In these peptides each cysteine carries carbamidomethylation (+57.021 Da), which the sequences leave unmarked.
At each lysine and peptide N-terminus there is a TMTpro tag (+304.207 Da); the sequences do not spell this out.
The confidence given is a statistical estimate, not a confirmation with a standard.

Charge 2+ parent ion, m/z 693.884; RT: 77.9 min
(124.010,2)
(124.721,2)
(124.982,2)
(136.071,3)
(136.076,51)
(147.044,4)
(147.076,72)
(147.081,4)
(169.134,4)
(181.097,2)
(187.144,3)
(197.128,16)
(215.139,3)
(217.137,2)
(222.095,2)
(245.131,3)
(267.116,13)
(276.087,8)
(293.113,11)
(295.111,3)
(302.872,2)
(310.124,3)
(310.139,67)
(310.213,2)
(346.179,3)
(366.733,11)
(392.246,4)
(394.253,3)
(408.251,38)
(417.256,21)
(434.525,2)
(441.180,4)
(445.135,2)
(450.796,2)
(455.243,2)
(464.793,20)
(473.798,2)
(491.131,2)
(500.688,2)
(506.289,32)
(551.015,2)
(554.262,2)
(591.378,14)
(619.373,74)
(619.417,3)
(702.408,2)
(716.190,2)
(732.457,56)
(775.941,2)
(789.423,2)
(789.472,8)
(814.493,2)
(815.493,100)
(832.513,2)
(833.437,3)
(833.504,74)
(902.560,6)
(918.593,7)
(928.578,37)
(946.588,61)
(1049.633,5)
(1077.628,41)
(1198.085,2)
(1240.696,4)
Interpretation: SNILTLMYQ
Reliability: 99%
Modified residues: only the fixed ones; Formula: C56[13C]7H104N12[15N]2O18S; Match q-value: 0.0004; Source protein: Transportin-1 (Tnpo1, Q8BFY9); Species: Mus musculus; Observed mass: 1385.753 Da
Ions assigned: b5-H2O 815.493, b3 619.373, b5 833.504, y1 147.076, y2 310.139, b6 946.588, b4 732.457, imm. Y 136.076, b7 1077.628, b6-H2O 928.578, b2 506.289, int(LT-H2O) 197.128, a3 591.378, int(MY-CO) 267.116, y2-NH3 293.113, a6 918.593, a7 1049.633, b1 392.246, y3 441.180, b8 1240.696, int(LT) 215.139, int(TLM) 346.179, int(LM) 245.131, int(LT-CO) 187.144, int(MY) 295.111, int(LM-CO) 217.137, y4 554.262

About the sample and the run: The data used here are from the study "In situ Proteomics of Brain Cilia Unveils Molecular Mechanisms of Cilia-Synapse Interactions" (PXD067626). Species sampled: Mus musculus. Experimental condition: extract: streptavidin-enriched biotinylated proteins; fraction: fraction 9. The digesting enzyme was trypsin. Fragmentation: HCD.